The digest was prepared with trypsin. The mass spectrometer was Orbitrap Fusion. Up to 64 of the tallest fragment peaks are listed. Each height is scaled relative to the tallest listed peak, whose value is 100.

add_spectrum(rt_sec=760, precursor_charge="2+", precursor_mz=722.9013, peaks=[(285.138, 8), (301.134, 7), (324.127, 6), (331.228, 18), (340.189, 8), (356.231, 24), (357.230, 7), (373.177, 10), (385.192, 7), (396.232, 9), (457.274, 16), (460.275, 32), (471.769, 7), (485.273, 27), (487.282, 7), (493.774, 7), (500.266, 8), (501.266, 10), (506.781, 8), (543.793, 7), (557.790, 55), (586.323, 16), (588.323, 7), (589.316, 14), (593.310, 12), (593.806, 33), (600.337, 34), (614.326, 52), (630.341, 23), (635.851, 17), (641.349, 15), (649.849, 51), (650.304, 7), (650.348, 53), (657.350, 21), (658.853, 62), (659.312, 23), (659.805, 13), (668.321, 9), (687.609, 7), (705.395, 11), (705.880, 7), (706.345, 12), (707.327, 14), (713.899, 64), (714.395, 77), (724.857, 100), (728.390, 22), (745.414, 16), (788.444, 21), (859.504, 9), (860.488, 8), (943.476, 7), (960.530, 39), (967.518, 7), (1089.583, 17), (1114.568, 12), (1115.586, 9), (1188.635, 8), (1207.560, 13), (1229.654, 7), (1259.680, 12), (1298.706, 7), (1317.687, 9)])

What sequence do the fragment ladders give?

The precursor's neutral mass is 1443.788 Da, given m/z 722.9013 and charge 2+.

We read the y series from the C-terminus, starting from water plus a proton (19.018):
y? 331.228: +312.210 = possibly R + R
y? 460.275: +129.047 = E
y? 589.316: +129.041 = E
y? 788.444: +199.128 = a gap consistent with A + K
y? 960.530: +172.086 = a gap consistent with A + T
y? 1089.583: +129.053 = E
y? 1188.635: +99.052 = V
y? 1259.680: +71.045 = A
From: last y ion; to: whole peptide (MH+); difference: 185.12 = a gap consistent with G + K

b series, read from the N-terminus, beginning at a proton (1.007):
b? 356.231: +355.224 = an unassigned stretch
b? 485.273: +129.042 = E
b? 586.323: +101.050 = T
b? 657.350: +71.027 = A
b? 728.390: +71.040 = A
b? 1114.568: +386.178 = an unassigned stretch
b? 1298.706: +184.138 = a gap consistent with A + L/I
Remainder from the last b ion to MH+ minus water: 128.08 = K

Across the two ladders, b 728.390 to the complement of y 589.316: 128.10 = K

Putting the steps together: [185.12]AVETAAKEE[184.138]K. This is not a full sequence.

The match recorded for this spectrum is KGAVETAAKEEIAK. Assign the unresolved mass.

185.12 = KG (calculated 185.116)
184.138 = IA (calculated 184.121)
Its calculated mass is 1443.793 Da, and the precursor gives 1443.788.

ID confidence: 99%
Peak labels: {"331.23": "y3", "356.23": "b4", "457.27": "a5", "460.28": "y4", "471.77": "y9-H2O^2", "485.27": "b5", "500.27": "KEEI internal", "557.79": "b11^2", "586.32": "b6", "589.32": "y5", "614.33": "b12^2", "630.34": "y12^2", "641.35": "b13-NH3^2", "649.85": "b13^2", "650.35": "y13-NH3^2", "657.35": "b7", "658.85": "y13^2", "713.90": "p-H2O^2", "714.40": "p-NH3^2", "728.39": "b8", "788.44": "y7", "859.50": "y8", "960.53": "y9", "967.52": "b10-H2O", "1089.58": "y10", "1114.57": "b11", "1188.64": "y11", "1259.68": "y12", "1298.71": "b13"}